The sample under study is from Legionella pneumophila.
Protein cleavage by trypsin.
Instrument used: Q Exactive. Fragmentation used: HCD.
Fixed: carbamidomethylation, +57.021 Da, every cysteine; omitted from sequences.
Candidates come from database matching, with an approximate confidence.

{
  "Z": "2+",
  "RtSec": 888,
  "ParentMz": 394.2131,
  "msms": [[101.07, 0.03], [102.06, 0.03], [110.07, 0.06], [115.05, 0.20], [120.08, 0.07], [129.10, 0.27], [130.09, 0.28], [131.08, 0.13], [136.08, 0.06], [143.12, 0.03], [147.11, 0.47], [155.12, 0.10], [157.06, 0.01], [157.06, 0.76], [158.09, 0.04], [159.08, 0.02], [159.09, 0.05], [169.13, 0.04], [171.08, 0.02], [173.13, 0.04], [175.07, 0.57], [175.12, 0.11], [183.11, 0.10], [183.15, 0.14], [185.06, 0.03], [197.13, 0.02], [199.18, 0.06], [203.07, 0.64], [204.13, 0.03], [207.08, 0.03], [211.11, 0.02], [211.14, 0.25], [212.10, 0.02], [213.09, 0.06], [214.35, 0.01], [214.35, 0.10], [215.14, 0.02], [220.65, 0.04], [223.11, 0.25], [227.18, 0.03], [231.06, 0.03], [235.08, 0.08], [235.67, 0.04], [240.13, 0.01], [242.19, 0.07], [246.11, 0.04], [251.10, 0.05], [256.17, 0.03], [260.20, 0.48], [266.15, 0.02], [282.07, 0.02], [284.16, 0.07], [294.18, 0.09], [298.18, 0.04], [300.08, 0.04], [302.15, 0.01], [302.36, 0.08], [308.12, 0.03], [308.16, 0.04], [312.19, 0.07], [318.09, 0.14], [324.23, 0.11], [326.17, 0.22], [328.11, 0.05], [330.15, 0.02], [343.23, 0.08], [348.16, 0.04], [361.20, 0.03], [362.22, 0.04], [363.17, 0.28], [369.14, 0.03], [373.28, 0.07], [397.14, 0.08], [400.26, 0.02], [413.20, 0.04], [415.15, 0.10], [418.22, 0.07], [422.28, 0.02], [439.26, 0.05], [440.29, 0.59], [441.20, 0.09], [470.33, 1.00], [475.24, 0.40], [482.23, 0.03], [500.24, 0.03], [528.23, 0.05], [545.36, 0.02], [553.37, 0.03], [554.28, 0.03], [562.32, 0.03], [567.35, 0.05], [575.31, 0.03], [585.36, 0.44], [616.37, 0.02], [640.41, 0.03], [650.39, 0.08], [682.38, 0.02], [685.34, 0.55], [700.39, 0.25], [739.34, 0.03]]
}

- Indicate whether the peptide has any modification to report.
  No, nothing to report.

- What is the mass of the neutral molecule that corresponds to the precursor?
  It is 786.412 Da, since (m/z − 1.00728) × 2 gives that value.

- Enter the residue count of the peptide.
  Its length is 7 residues.

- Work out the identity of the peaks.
  y1 +K (147.11), y2 +I (260.20), y3 +I (373.28), y4 +P (470.33), y4 2+ (235.67), y5 +D (585.36), y6 +D (700.39), b2 +SD (203.07), b3 +D (318.09), b4 +P (415.15), b5 +I (528.23), y1-H2O (129.10), y1-NH3 (130.09), y2-H2O (242.19), y5-H2O (567.35), y6-H2O (682.38), b2-H2O (185.06), b3-H2O (300.08), b4-H2O (397.14), a2 (175.07), a5 (500.24), internal PII (324.23), internal DPI (326.17), internal DDP (328.11), internal DPII (439.26), internal DDPI (441.20)

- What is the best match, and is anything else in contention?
  * SDDPIIK, secure